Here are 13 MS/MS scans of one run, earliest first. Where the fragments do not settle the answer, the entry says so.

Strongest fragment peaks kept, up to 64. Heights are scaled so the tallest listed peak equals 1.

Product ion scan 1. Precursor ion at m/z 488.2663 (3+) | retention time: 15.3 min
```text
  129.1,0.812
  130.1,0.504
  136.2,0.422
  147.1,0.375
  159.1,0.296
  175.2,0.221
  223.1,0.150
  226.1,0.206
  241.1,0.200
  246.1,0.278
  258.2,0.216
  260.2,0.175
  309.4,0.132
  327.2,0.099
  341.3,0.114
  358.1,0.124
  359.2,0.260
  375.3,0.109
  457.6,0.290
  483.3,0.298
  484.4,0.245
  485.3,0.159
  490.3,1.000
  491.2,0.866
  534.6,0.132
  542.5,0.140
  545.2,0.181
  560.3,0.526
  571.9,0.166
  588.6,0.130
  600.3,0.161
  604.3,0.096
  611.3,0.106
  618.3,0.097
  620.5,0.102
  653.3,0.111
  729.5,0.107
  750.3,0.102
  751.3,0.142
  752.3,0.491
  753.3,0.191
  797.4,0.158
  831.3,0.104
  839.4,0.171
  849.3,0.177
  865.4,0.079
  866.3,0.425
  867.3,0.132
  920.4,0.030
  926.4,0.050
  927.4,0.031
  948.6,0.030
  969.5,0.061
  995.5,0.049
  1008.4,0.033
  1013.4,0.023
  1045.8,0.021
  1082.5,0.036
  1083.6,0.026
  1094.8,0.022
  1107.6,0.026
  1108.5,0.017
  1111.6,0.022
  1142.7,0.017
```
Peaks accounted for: nothing assigned
Peptide: no peptide assigned

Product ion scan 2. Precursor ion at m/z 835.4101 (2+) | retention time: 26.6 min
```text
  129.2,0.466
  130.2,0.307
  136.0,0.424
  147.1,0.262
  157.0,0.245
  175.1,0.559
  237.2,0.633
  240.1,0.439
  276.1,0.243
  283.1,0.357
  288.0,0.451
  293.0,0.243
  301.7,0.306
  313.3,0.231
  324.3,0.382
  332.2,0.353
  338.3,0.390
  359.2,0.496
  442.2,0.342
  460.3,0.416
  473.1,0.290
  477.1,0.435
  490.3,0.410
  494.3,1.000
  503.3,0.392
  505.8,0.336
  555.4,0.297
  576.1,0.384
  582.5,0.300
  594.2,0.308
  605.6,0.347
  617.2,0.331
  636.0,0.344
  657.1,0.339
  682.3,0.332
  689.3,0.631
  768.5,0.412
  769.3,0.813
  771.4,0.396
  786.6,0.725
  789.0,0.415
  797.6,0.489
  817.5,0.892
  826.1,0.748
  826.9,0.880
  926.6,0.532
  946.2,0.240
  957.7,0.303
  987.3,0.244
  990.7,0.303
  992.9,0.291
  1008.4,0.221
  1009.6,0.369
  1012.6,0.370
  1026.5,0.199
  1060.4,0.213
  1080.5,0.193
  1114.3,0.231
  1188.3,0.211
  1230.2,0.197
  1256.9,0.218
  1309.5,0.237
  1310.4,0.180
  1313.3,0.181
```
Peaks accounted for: nothing assigned
Peptide: no confident match

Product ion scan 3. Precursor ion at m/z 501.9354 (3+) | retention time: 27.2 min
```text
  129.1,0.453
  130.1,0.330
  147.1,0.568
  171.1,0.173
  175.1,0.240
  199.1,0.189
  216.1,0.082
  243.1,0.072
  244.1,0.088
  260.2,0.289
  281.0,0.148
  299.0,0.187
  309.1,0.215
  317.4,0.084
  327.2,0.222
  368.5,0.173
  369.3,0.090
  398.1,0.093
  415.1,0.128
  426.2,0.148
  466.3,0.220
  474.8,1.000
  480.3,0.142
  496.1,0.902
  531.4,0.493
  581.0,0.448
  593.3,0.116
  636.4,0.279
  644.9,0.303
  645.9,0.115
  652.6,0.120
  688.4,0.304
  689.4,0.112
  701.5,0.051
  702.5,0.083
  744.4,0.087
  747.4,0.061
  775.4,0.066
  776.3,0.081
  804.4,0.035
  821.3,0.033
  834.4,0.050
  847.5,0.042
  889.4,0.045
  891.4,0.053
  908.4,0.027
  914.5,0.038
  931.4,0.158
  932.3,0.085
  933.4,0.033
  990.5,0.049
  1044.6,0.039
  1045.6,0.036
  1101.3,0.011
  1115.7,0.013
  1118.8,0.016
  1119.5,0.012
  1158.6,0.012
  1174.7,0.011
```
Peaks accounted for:
175.1,y1
474.8,y7^2
531.4,y8^2
581.0,y9^2
644.9,y10^2
688.4,y11^2
216.1,b2
834.4,y6-NH3
931.4,y7-NH3
1044.6,y8-NH3
199.1,b2-NH3
327.2,b6^2 or b3-NH3
426.2,y6^2 or b4-NH3
496.1,p-H2O^3
932.3,y7-NH3 iso1
Peptide: QSQVIPDREYLR (99%)

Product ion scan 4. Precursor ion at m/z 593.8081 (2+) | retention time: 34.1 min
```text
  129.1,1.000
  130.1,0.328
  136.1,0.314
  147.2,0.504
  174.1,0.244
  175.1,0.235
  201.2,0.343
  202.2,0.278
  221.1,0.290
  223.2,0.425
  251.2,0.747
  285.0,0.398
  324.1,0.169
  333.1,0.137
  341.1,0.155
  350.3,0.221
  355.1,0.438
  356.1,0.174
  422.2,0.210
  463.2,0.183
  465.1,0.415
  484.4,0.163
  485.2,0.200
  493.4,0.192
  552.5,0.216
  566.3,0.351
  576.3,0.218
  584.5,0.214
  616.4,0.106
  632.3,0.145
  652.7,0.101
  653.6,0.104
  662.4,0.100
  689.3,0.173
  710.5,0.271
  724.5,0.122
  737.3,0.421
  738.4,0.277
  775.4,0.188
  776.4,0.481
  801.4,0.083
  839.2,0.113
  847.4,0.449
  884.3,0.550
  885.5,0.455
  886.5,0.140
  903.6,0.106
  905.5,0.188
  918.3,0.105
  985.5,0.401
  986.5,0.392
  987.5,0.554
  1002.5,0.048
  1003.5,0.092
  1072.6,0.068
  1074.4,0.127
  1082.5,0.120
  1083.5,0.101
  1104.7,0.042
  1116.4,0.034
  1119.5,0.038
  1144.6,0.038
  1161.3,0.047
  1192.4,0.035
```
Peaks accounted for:
147.2,y1
422.2,y3
737.3,y6
884.3,y7
985.5,y8
493.4,y8^2
1072.6,y9
129.1,y1-H2O
632.3,y5-H2O
484.4,y8-H2O^2
285.0,b3-H2O
174.1,a2
Peptide: NSTFSDIFKK (95%)

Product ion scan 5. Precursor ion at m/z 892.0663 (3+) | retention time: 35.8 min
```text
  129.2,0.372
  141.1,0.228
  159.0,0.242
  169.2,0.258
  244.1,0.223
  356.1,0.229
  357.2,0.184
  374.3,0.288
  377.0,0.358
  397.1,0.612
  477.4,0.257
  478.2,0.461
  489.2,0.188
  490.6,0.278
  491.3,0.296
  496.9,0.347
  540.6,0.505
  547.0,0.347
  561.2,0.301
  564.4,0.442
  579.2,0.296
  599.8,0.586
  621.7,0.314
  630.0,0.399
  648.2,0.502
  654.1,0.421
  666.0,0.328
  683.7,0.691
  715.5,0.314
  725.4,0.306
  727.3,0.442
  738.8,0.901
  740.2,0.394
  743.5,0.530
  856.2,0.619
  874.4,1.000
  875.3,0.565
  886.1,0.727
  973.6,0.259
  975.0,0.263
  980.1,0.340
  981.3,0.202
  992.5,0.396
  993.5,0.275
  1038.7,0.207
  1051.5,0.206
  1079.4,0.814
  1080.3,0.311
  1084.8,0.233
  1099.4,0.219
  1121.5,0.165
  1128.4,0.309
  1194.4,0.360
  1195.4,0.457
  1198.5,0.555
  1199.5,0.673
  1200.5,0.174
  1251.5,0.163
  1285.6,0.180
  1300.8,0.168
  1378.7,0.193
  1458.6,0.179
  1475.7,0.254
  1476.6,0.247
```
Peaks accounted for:
374.3,y3
489.2,y4
992.5,y9
496.9,y9^2
1079.4,y10
1194.4,y11
654.1,y12^2
1378.7,y13
1475.7,y14
738.8,y14^2
973.6,y18^2
244.1,b3
490.6,b9^2
564.4,b10^2
1198.5,b11
599.8,b11^2
648.2,b12^2
683.7,b13^2
740.2,b14^2
129.2,y1-H2O
1458.6,y14-NH3
159.0,a2
1099.4,a10
886.1,p-H2O^3
993.5,y9 iso1
1080.3,y10 iso1
1476.6,y14 iso1
Peptide: DAGEFAHHDFAPALDSGTSEEDRAK at M+1 (90%)

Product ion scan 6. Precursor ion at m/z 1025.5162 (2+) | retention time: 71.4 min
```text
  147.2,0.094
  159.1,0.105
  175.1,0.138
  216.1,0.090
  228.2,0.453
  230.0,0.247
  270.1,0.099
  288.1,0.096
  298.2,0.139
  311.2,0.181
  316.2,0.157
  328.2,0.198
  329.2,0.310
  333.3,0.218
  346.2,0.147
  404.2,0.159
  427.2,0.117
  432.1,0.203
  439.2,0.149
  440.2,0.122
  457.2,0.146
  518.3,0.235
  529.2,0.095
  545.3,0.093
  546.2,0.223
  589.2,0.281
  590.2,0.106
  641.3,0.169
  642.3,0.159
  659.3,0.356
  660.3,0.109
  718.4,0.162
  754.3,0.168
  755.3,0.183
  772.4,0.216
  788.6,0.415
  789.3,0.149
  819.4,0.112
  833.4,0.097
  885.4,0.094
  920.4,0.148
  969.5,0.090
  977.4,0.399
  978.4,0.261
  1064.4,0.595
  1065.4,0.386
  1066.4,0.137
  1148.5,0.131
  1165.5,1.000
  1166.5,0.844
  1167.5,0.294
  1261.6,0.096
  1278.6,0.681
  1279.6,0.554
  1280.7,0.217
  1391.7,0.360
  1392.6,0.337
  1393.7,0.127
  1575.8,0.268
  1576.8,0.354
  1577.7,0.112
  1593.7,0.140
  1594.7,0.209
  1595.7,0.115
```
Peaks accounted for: nothing assigned
Peptide: unassigned

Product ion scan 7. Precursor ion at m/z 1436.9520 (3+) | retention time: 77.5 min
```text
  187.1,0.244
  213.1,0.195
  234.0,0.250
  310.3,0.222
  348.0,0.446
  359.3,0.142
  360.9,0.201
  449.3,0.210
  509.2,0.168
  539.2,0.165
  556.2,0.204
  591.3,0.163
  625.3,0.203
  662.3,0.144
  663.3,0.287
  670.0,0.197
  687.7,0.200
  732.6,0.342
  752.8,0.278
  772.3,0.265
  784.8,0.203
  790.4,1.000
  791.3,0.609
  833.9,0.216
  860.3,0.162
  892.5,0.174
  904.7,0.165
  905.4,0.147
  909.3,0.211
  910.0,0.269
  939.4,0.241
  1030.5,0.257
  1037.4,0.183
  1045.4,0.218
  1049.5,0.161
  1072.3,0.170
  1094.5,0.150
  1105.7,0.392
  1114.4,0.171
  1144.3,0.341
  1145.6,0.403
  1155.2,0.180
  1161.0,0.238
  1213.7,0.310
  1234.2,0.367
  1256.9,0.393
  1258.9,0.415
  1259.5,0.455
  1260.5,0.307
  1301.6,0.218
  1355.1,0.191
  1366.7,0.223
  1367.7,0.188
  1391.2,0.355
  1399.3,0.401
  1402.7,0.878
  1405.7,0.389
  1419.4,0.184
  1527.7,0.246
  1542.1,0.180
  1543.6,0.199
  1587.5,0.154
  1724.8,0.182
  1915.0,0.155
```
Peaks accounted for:
234.0,y2
348.0,y3
449.3,y4
790.4,y7
556.2,b5
1045.4,b9
1144.3,b10
1259.5,b11
1399.3,b25^2
772.3,y7-H2O
670.0,b6 or b12-H2O^2
1355.1,b24-NH3^2 or b24-H2O^2
791.3,y7 iso1
1260.5,b11 iso1
Peptide: HGVDFNPDYVDPTEETSSYPNYPTASDDYQNPPFTNSK (90%)

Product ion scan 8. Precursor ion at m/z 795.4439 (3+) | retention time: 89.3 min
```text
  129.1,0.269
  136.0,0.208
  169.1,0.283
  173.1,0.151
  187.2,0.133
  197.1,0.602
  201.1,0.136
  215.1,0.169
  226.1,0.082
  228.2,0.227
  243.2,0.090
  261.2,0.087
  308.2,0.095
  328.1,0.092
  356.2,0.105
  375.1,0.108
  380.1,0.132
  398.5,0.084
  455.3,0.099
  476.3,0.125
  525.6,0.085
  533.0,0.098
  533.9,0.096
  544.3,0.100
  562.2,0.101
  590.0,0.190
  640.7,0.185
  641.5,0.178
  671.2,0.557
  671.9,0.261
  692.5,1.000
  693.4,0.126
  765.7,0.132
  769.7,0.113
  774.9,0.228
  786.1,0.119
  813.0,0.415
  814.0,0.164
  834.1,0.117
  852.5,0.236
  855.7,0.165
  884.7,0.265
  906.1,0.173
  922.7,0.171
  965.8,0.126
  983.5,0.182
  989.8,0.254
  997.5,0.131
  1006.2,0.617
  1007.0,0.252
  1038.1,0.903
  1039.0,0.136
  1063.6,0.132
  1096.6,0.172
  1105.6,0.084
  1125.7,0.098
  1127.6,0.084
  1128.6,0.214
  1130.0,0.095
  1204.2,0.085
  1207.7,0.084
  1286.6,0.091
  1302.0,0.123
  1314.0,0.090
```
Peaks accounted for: nothing assigned
Peptide: no peptide assigned

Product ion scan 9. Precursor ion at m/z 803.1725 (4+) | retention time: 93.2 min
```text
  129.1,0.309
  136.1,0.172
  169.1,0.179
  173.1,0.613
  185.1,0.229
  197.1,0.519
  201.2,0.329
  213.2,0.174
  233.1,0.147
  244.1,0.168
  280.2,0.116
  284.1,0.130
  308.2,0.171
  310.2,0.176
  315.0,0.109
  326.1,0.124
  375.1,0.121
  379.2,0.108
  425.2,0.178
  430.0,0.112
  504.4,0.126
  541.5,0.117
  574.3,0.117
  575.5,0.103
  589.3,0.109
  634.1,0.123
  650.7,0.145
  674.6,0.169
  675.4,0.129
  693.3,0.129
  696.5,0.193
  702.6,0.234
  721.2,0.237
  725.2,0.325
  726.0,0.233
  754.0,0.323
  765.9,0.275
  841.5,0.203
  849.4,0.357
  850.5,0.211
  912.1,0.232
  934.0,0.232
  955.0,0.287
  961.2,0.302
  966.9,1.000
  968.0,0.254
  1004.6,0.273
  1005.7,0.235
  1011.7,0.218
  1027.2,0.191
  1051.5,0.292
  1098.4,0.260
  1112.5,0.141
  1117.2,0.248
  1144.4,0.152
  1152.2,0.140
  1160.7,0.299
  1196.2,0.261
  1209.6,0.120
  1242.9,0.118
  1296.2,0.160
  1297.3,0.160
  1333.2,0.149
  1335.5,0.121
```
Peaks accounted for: nothing assigned
Peptide: unassigned

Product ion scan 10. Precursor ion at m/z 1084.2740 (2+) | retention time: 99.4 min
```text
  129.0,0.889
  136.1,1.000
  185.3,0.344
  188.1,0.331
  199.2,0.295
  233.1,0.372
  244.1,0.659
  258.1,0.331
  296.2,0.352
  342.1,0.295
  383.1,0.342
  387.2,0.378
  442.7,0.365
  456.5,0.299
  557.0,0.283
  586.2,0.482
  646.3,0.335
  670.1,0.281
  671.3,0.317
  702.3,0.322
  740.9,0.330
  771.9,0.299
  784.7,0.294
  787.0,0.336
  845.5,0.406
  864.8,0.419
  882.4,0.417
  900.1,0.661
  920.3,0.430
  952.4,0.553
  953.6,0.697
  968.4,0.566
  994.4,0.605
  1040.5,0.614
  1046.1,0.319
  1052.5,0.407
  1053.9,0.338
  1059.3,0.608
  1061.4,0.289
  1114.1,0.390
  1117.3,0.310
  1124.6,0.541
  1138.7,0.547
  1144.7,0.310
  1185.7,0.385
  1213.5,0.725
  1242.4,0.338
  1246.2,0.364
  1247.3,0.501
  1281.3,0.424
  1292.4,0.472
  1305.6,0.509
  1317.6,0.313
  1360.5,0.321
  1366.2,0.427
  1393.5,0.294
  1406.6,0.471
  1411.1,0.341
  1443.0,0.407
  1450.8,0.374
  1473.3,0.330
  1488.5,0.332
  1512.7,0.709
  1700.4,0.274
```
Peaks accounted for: nothing assigned
Peptide: no peptide assigned

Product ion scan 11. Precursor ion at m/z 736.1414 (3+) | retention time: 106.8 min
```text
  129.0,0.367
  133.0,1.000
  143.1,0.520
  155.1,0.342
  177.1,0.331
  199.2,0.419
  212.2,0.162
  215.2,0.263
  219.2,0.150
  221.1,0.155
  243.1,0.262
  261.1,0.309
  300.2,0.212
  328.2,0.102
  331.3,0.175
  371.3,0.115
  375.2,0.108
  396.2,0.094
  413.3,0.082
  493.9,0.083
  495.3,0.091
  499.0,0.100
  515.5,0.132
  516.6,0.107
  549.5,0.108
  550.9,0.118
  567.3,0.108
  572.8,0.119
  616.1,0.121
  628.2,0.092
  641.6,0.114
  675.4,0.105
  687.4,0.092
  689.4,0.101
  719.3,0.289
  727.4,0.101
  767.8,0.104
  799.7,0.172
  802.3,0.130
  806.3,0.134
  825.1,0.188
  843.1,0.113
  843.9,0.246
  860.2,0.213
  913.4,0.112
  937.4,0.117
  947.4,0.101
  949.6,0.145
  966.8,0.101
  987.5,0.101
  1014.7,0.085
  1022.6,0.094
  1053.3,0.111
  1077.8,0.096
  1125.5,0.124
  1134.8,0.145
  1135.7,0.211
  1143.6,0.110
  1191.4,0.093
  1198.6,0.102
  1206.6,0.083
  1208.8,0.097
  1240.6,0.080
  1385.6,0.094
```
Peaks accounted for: nothing assigned
Peptide: unknown

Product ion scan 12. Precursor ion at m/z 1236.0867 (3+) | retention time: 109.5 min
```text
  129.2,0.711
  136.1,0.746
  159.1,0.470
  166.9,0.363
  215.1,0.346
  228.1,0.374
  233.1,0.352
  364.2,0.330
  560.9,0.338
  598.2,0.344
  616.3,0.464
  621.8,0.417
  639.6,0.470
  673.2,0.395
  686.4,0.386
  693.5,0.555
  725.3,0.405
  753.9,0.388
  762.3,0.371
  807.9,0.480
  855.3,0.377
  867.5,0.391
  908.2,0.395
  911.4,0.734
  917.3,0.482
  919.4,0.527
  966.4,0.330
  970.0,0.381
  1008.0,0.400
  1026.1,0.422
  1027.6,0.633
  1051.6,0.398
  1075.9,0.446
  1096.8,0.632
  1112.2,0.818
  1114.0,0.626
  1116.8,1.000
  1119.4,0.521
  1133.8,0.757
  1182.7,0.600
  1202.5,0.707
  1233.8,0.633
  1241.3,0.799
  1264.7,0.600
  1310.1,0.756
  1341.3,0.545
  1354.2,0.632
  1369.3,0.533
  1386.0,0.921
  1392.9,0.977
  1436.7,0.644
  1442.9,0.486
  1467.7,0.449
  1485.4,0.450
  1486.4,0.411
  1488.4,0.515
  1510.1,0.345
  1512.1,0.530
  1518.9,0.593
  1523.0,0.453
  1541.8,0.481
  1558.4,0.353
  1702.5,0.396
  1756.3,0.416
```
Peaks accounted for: nothing assigned
Peptide: no peptide assigned

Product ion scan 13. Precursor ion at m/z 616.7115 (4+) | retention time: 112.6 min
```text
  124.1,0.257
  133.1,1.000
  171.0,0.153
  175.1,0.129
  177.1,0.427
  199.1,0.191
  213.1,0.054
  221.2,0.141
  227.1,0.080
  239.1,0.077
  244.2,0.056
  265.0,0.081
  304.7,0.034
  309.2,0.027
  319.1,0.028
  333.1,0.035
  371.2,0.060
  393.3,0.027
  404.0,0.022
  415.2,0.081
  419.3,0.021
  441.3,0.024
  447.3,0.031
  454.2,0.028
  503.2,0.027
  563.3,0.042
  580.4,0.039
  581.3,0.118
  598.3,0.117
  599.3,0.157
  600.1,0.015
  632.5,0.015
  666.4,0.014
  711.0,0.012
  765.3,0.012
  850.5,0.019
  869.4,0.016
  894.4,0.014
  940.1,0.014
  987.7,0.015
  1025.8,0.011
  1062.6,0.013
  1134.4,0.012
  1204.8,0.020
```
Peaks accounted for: nothing assigned
Peptide: unidentified

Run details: The sample material stems from Xenopus laevis. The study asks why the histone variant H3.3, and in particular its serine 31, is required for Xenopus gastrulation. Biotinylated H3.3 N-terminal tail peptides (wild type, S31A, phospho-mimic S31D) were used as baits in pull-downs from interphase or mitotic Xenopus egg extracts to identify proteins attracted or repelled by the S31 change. Streptavidin beads carrying biotinylated H3.3 tail peptides incubated with interphase or mitotic egg extracts, washed, on-bead trypsin/LysC digestion, C18 StageTip desalting; RSLCnano nanoLC coupled to an Orbitrap Fusion Tribrid; Sequest HF search (Proteome Discoverer). Protease used: trypsin. Dissociation method: HCD. MS2 resolution: low (0.5 m/z tolerance).